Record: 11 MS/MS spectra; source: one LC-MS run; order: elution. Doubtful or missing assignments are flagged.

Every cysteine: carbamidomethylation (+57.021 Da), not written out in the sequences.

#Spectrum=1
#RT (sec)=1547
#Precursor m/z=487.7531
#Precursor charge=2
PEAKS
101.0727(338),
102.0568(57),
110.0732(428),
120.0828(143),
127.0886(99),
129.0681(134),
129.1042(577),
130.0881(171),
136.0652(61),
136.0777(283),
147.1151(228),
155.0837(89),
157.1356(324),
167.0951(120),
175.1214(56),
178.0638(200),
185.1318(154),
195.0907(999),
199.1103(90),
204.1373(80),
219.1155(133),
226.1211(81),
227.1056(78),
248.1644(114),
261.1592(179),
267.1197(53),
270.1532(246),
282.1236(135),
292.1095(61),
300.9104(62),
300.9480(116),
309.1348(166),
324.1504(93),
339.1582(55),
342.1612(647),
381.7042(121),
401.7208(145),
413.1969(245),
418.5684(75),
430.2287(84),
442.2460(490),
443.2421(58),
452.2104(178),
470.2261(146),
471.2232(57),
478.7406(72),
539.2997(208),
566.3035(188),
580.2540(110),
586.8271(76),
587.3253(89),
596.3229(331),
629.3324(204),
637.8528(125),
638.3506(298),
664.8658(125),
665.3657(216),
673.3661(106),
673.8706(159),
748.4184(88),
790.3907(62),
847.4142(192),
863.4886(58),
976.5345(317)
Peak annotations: nothing assigned
Peptide matches: no confident match

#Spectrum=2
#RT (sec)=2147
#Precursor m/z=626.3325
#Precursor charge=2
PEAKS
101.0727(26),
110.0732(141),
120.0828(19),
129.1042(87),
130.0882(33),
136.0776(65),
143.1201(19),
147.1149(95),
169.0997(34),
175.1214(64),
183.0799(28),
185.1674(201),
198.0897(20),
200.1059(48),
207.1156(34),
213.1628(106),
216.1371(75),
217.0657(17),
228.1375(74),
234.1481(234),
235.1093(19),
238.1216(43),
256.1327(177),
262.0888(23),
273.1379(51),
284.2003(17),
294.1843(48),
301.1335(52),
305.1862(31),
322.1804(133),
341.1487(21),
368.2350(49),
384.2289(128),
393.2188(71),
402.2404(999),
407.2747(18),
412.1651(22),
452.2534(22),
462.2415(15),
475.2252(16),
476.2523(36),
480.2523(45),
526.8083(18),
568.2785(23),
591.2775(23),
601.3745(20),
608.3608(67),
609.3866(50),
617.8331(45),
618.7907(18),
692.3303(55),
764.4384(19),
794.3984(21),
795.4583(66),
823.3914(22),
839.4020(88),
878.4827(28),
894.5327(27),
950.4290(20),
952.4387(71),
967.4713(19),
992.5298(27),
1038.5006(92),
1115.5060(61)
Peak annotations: nothing assigned
Peptide matches: unknown

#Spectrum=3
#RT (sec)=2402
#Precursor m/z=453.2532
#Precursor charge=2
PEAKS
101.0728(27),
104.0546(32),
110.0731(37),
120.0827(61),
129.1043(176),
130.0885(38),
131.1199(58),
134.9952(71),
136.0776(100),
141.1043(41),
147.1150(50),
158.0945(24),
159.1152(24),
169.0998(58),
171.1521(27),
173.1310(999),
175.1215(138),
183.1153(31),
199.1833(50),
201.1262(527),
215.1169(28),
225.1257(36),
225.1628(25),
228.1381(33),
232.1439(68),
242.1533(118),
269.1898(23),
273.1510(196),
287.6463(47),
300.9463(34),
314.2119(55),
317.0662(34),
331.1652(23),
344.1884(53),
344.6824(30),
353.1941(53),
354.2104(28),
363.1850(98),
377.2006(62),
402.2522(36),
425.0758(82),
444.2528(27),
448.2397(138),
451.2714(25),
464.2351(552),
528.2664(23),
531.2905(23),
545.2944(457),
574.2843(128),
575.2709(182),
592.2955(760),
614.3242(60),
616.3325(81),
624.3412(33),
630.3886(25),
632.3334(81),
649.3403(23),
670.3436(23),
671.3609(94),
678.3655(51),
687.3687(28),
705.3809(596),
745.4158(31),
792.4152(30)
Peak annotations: 101.0728 -> immonium Q, 104.0546 -> immonium M, 158.0945 -> y1-NH3+, 173.1310 -> a2+, 175.1215 -> y1+, 183.1153 -> b2-H2O+, 201.1262 -> b2+, 215.1169 -> y2-NH3+, 232.1439 -> y2+, 242.1533 -> internal IQ, 287.6463 -> y5-H2O++, 314.2119 -> b3+, 344.1884 -> y6-H2O++, 344.6824 -> y6-NH3++, 353.1941 -> y6++, 363.1850 -> y3+, 444.2528 -> precursor-H2O++, 464.2351 -> y4+, 574.2843 -> y5-H2O+, 575.2709 -> y5-NH3+, 592.2955 -> y5+, 687.3687 -> y6-H2O+, 705.3809 -> y6+
Peptide matches: {"SLIQTMGR": 0.98}
Bond coverage: 6 of 7

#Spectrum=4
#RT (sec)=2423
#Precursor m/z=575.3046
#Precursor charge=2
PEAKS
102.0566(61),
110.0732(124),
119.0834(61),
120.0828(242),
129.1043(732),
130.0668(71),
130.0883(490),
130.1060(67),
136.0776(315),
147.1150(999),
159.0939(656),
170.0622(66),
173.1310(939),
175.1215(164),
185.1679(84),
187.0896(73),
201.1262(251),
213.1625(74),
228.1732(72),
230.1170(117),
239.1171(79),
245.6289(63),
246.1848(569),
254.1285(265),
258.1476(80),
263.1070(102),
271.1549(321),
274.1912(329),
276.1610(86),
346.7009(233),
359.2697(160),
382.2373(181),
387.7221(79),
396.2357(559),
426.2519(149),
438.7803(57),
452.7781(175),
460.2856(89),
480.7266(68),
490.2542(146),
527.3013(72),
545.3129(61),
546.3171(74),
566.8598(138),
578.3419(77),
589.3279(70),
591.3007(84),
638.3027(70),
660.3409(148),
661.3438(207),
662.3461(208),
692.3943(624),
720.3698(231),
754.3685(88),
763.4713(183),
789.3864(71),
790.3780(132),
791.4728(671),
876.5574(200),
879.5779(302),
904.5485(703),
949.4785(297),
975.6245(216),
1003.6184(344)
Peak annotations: 102.0566 -> immonium E, 129.1043 -> y1-H2O+, 130.0883 -> y1-NH3+, 130.1060 -> y1-H2O+ 13C, 147.1150 -> y1+, 173.1310 -> a2+, 201.1262 -> b2+, 258.1476 -> y2-H2O+, 276.1610 -> y2+, 460.2856 -> y4+, 589.3279 -> y5+, 720.3698 -> y6+, 949.4785 -> y8+
Peptide matches: {"SITQMELAEK": 0.85}
Bond coverage: 6 of 9

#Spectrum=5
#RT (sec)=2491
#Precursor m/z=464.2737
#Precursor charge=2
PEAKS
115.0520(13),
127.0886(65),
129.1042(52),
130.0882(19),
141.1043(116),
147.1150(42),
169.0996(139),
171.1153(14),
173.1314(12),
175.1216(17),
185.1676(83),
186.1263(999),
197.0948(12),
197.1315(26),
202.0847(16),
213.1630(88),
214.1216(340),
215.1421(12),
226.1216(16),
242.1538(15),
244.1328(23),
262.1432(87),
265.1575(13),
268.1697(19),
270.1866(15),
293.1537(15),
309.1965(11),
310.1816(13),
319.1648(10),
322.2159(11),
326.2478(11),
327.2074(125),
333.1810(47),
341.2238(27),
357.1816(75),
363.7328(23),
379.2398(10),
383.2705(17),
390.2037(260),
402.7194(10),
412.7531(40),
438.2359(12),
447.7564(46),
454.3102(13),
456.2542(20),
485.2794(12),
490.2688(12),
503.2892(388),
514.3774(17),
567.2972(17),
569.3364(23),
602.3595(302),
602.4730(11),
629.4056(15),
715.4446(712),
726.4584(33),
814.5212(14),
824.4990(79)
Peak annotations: 175.1216 -> y1+, 202.0847 -> b2+, 363.7328 -> y6++, 514.3774 -> y4+, 629.4056 -> y5+, 726.4584 -> y6+
Peptide matches: {"SNPDIILR": 0.45}
Probably co-isolated: NVLVIGADK/2 at m/z 464.78, with 147.1150 -> y1+, 214.1216 -> b2+, 262.1432 -> y2+, 327.2074 -> b3+, 333.1810 -> y3+, 390.2037 -> y4+, 503.2892 -> y5+, 602.3595 -> y6+, 715.4446 -> y7+

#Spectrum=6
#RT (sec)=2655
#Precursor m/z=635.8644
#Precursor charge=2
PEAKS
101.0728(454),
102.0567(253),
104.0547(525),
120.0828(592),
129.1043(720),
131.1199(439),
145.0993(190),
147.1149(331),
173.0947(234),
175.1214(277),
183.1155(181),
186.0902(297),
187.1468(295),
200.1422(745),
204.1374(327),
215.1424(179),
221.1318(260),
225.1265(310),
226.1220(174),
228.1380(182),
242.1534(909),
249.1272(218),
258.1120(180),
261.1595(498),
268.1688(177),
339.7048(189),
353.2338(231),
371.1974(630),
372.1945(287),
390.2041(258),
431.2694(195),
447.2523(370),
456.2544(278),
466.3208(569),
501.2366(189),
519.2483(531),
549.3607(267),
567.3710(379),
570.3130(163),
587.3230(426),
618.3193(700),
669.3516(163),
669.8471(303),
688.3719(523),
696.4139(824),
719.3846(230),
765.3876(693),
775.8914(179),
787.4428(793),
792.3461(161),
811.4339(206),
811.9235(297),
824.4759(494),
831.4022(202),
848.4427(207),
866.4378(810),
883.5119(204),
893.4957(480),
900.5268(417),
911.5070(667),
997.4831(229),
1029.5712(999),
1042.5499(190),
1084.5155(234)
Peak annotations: 101.0728 -> immonium Q, 102.0567 -> immonium E, 175.1214 -> y1+, 225.1265 -> b2-NH3+, 242.1534 -> b2+, 371.1974 -> b3+, 570.3130 -> y10-H2O++, 587.3230 -> y5+, 688.3719 -> y6+, 787.4428 -> y7+, 900.5268 -> y8+, 1029.5712 -> y9+
Peptide matches: {"LQEIVTPSIDR": 0.95}
Bond coverage: 6 of 10

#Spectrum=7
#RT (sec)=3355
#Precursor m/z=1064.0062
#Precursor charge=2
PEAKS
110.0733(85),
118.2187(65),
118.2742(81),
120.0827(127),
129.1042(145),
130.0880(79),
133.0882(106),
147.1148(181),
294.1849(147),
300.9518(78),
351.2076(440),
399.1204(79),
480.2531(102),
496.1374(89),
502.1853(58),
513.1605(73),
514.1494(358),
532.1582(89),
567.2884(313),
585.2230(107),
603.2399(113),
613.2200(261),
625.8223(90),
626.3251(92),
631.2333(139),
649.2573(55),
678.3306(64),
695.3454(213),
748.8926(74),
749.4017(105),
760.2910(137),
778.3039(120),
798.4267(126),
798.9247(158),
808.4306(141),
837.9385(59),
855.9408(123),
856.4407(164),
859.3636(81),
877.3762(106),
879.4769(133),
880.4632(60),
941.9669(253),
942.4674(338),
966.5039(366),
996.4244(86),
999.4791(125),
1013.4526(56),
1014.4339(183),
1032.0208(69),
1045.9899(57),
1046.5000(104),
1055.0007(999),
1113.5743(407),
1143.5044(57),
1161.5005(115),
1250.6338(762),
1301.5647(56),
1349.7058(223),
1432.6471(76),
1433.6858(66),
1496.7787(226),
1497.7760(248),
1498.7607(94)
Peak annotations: nothing assigned
Peptide matches: not identified

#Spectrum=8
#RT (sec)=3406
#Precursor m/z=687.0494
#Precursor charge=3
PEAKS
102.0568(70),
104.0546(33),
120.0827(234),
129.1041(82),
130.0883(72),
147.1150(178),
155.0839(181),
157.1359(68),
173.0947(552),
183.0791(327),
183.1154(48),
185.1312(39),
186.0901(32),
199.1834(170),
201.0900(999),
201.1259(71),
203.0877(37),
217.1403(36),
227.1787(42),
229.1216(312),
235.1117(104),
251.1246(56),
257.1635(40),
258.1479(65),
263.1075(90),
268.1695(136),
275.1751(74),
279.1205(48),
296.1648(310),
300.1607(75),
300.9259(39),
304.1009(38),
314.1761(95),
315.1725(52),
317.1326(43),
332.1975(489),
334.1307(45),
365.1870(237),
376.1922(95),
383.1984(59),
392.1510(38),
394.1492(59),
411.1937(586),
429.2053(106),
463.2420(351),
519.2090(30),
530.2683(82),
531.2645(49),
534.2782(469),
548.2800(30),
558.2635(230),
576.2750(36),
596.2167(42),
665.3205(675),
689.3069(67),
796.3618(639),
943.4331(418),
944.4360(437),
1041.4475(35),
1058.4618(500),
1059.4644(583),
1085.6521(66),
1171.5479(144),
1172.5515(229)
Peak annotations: nothing assigned
Peptide matches: not identified

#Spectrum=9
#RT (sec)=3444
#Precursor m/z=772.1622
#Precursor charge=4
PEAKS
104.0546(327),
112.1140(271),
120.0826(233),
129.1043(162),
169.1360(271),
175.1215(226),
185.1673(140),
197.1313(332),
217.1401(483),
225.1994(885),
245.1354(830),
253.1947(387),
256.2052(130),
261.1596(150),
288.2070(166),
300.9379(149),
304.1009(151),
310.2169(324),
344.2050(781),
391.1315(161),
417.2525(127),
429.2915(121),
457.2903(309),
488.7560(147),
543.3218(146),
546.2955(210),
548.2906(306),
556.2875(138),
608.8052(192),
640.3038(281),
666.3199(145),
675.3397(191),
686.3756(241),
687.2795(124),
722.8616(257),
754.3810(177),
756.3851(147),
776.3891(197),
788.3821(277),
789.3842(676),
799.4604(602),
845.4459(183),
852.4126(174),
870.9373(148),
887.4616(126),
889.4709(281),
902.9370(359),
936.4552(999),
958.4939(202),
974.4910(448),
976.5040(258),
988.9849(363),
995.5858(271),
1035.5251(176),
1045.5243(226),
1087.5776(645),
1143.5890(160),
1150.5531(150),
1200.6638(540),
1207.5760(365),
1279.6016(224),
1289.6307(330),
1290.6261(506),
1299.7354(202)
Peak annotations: nothing assigned
Peptide matches: no confident match

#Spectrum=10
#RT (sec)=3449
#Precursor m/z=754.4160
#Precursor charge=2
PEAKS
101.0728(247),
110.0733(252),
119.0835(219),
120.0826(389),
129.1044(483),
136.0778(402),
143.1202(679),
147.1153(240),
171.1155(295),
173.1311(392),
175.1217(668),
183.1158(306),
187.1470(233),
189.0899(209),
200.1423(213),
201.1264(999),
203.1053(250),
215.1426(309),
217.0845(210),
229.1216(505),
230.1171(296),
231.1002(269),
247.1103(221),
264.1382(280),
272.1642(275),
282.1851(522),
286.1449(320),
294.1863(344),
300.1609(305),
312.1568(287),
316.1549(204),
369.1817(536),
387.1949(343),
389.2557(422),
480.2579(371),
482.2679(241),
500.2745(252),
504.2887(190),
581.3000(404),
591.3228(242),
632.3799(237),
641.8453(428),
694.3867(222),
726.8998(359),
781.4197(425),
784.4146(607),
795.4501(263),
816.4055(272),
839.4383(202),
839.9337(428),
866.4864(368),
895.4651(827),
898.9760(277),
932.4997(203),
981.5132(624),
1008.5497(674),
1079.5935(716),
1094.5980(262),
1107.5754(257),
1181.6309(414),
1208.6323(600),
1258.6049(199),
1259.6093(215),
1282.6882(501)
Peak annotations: nothing assigned
Peptide matches: unknown

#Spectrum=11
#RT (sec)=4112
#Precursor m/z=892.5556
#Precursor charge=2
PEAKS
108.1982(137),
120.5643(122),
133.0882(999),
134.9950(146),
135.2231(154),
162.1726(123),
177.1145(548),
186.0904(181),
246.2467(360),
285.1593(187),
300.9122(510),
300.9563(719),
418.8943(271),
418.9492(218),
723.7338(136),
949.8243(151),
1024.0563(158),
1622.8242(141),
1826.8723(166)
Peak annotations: nothing assigned
Peptide matches: no peptide assigned

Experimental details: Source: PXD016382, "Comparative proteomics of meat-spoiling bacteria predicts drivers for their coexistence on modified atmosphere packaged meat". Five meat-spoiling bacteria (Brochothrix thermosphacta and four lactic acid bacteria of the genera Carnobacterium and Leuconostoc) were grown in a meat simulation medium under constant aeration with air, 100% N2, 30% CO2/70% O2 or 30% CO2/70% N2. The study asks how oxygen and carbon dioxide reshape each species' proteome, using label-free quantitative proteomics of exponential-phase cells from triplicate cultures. Recorded for this sample: material: bacterial cells; medium: meat simulation medium; time: exponential growth phase. Proteins were cut into peptides with trypsin. Which instrument and fragmentation? Q Exactive HF-X and HCD.